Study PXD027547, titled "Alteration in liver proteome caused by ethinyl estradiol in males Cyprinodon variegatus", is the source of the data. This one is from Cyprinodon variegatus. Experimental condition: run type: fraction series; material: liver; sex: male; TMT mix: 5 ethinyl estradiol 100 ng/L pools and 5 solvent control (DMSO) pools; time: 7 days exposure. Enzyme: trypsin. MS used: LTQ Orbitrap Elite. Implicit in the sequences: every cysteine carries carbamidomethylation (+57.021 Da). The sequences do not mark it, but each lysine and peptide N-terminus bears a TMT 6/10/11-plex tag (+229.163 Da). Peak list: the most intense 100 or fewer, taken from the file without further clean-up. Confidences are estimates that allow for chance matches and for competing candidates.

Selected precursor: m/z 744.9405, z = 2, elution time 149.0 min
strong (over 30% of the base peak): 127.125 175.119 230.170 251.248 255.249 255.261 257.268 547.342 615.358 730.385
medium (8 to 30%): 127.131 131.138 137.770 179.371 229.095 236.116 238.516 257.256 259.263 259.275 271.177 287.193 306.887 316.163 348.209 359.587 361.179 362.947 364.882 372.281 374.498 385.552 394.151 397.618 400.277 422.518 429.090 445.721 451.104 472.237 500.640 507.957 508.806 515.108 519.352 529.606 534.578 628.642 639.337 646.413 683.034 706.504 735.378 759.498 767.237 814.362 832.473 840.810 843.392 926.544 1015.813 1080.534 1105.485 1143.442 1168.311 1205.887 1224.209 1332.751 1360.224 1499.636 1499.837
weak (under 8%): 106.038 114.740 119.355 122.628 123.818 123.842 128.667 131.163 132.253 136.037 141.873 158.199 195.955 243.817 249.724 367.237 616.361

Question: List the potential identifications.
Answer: GLFVIDGNGVLR (prob. 99%)

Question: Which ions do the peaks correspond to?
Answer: 127.125 tag reporter, 127.131 tag reporter, 131.138 tag reporter, 175.119 y1, 229.095 GNG internal, 230.170 tag ion, 271.177 y2-NH3, 287.193 b1, 372.281 a2, 400.277 b2, 519.352 a3, 547.342 b3, 615.358 y6, 616.361 y6 isotope, 646.413 b4, 730.385 y7, 759.498 b5

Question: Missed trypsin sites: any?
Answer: No site was missed.

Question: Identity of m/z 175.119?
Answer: You are looking at y1 at m/z 175.119, which corresponds to the last residue (R), charge 1+.

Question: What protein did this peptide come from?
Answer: Peroxiredoxin-1 (A0A3Q2E1H5), residues 128 to 139.